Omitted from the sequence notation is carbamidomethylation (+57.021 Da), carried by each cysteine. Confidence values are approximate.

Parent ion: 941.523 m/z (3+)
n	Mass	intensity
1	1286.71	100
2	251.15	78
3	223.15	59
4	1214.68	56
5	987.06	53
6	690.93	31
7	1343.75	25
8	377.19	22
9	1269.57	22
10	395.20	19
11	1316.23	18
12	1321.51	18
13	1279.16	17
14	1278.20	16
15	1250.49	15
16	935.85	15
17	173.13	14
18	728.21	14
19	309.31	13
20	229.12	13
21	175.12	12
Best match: HLGSPATSVPGMGLHPPGPPLARPILPR
Probability correct: 60%
Neutral mass: 2821.547 Da
Assignments: 175.12 [y1], 223.15 [a2], 251.15 [b2], 377.19 [b4-H2O], 395.20 [b4], 690.93 [y13++], 935.85 [precursor-NH3+++], 987.06 [y19++], 1214.68 [y24++], 1278.20 [y26-NH3++], 1286.71 [y26++]

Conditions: Origin (species): Homo sapiens. Sample conditions: material: retinal pigment epithelium, organelle-enriched fraction; clinical group: no AMD (Minnesota Grading System stage 1). The protease used was trypsin. Instrument = Orbitrap Fusion Lumos.